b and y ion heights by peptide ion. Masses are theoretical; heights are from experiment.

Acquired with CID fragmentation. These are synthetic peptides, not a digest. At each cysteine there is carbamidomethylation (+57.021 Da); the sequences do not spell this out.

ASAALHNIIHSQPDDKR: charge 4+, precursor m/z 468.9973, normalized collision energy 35
	140.085 <1> = y3(3+)
	152.111 <2> = y2(2+)
	159.076 <15> = b2
	175.119 <8> = y1
	178.427 <1> = y4(3+)
	209.624 <26> = y3(2+)
	210.778 <1> = y5(3+)
	230.114 <3> = b3
	253.465 <1> = y6(3+)
	267.138 <1> = y4(2+)
	276.150 <1> = b6(2+)
	301.151 <5> = b4
	303.214 <53> = y2
	315.664 <4> = y5(2+)
	328.162 <8> = y8(3+)
	333.172 <1> = b7(2+)
	343.526 <1> = b10(3+)
	365.856 <2> = y9(3+)
	372.537 <1> = b11(3+)
	379.693 <1> = y6(2+)
	389.714 <3> = b8(2+)
	414.235 <3> = b5
	415.223 <3> = b12(3+)
	418.241 <3> = y3
	423.209 <8> = y7(2+)
	446.256 <4> = b9(2+)
	485.916 <1> = b14(3+)
	487.252 <32> = y12(3+)
	491.739 <27> = y8(2+)
	514.785 <3> = b10(2+)
	524.946 <41> = y13(3+)
	533.268 <1> = y4
	548.625 <100> = y14(3+)
	551.294 <2> = b6
	558.301 <1> = b11(2+)
	604.823 <60> = y10(2+)
	622.331 <6> = b12(2+)
	630.321 <11> = y5
	661.844 <13> = y11(2+)
	665.337 <1> = b7
	728.371 <34> = b14(2+)
	730.374 <11> = y12(2+)
	758.379 <1> = y6
	778.421 <4> = b8
	785.884 <3> = b15(2+)
	786.916 <2> = y13(2+)
	822.434 <1> = y14(2+)
	845.411 <2> = y7
	891.505 <1> = b9
	982.470 <1> = y8
	1028.564 <1> = b10
	1115.596 <1> = b11
	1243.654 <1> = b12
	1322.681 <1> = y11

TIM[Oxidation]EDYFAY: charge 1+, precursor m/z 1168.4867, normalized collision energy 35
	362.174 <2> = b3
	400.187 <1> = y3
	491.217 <4> = b4
	563.250 <1> = y4
	606.244 <9> = b5
	678.277 <1> = y5
	769.307 <20> = b6
	807.320 <2> = y6
	916.376 <53> = b7
	954.355 <10> = y7
	987.413 <100> = b8
	1067.439 <1> = y8

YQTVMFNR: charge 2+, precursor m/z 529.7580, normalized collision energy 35
	175.119 <6> = y1
	284.139 <4> = y4(2+)
	289.162 <6> = y2
	292.129 <57> = b2
	384.197 <2> = y6(2+)
	393.177 <15> = b3
	436.230 <22> = y3
	448.226 <12> = y7(2+)
	492.245 <11> = b4
	567.271 <41> = y4
	623.286 <3> = b5
	666.339 <27> = y5
	767.387 <100> = y6
	770.354 <3> = b6
	884.397 <3> = b7
	895.445 <8> = y7

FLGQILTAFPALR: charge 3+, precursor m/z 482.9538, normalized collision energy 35
	175.119 <8> = y1
	180.124 <5> = y3(2+)
	228.650 <59> = y4(2+)
	261.160 <100> = b2
	288.203 <7> = y2
	302.184 <9> = y5(2+)
	318.181 <5> = b3
	359.240 <11> = y3
	388.227 <3> = y7(2+)
	446.240 <12> = b4
	456.293 <97> = y4
	501.311 <1> = y9(2+)
	559.324 <14> = b5
	565.340 <3> = y10(2+)
	593.851 <16> = y11(2+)
	603.361 <67> = y5
	650.393 <5> = y12(2+)
	672.408 <1> = b6
	674.398 <2> = y6
	773.456 <1> = b7
	775.446 <4> = y7
	844.493 <3> = b8